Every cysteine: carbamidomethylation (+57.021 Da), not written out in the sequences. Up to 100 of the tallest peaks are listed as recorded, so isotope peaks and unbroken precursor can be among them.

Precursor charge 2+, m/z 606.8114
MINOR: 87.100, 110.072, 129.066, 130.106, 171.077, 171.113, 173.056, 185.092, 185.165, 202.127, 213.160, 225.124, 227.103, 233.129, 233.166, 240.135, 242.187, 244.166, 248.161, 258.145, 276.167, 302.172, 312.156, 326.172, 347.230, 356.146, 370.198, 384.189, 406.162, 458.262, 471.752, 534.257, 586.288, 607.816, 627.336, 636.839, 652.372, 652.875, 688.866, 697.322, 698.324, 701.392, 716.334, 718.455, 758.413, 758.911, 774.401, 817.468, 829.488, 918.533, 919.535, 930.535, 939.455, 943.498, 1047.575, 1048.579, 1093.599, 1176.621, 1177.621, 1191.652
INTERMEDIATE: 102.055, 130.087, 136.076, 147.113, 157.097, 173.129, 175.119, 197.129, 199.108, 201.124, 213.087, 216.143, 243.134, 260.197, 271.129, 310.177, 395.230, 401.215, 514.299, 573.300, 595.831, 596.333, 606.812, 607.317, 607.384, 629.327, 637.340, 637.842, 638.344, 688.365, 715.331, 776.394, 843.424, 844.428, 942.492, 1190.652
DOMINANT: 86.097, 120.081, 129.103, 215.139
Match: [Acetyl]-AKQKFEEYK
Est. probability: 0.85
Other candidates: [Acetyl]-AKQKEFEYK (prob. 0.05)
Formula: C56H85N13O17
Calculated monoisotopic mass: 1211.6186 Da
Precursor error: -8.6 ppm
Backbone bonds with an ion: 5 of 8
Peak labels for the first candidate: 102.055 [immonium E]; 120.081 [immonium F]; 129.103 [y1-H2O]; 130.087 [y1-NH3]; 130.106 [y1-H2O 13C]; 136.076 [immonium Y]; 147.113 [y1]; 225.124 [b2-NH3]; 310.177 [y2]; 406.162 [int FEE]; 534.257 [int KFEE]; 606.812 [parent++]; 607.317 [parent++ 13C]; 607.816 [parent++ 13C2]; 697.322 [y5-H2O]; 698.324 [y5-H2O 13C]; 715.331 [y5]; 716.334 [y5 13C]; 774.401 [b6]; 843.424 [y6]; 844.428 [y6 13C]

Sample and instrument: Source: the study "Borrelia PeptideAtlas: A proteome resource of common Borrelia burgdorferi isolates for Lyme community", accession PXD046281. Organism of origin: Borreliella burgdorferi. Conditions of this sample: run type: fraction series; strain: B31-5A4; extract: total proteome, high pH reversed-phase fractionation; fraction: fraction 10.